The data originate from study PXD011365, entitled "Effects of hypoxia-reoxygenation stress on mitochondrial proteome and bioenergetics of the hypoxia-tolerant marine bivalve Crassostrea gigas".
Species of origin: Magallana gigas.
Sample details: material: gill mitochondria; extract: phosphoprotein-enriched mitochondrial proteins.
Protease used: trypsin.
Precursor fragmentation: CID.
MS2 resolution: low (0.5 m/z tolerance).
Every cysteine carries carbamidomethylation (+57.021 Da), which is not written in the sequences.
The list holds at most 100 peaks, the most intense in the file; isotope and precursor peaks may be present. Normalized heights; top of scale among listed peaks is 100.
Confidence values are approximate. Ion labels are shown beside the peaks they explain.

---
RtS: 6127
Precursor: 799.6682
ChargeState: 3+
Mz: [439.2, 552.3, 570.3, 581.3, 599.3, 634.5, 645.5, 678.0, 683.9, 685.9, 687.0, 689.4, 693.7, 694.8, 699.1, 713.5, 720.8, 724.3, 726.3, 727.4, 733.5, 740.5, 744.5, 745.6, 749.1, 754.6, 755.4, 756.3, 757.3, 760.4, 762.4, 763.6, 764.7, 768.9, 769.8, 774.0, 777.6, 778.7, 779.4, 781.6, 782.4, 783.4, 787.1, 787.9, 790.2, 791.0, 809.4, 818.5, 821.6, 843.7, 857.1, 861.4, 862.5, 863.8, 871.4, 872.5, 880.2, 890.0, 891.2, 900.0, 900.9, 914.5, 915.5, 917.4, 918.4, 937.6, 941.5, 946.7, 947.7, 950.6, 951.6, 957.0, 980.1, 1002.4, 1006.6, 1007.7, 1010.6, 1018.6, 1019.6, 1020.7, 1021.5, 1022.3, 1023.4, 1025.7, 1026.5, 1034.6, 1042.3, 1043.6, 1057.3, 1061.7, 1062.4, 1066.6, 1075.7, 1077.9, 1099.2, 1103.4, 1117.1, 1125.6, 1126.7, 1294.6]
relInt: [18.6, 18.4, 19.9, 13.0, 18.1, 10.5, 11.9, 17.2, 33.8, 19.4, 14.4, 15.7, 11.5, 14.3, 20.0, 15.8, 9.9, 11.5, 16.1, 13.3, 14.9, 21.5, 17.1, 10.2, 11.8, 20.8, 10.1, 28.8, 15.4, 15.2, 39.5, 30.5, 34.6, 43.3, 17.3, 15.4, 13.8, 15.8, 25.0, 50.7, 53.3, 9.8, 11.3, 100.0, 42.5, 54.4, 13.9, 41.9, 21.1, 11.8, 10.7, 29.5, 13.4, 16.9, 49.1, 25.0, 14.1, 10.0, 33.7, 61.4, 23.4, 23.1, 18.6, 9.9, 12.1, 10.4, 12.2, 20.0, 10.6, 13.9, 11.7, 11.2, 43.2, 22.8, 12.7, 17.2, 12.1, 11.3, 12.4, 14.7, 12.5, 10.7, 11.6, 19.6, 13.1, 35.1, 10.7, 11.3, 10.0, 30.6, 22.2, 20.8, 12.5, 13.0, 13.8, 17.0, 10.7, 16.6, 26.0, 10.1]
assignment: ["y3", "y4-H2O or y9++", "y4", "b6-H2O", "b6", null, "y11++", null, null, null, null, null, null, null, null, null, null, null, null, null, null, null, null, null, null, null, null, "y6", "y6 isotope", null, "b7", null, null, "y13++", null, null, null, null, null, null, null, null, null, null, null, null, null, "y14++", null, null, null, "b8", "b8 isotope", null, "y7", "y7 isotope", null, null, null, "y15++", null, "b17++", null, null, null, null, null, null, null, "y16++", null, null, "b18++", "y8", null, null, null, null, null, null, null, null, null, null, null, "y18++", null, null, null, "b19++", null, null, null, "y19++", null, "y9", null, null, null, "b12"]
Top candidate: EISPATYVCSGETMDGEMYEK
Assignment confidence: 99%
PTMs: only the fixed ones
Formula: C100H153N23O39S3
Theoretical neutral mass: 2395.9858 Da
Precursor mass error: -1.3 ppm
Intensity explained: 32%
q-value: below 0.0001
Residues whose order the peaks leave open: E1-I2, P4-A5, C9-S10, G11-E12, G16-E17, E20-K21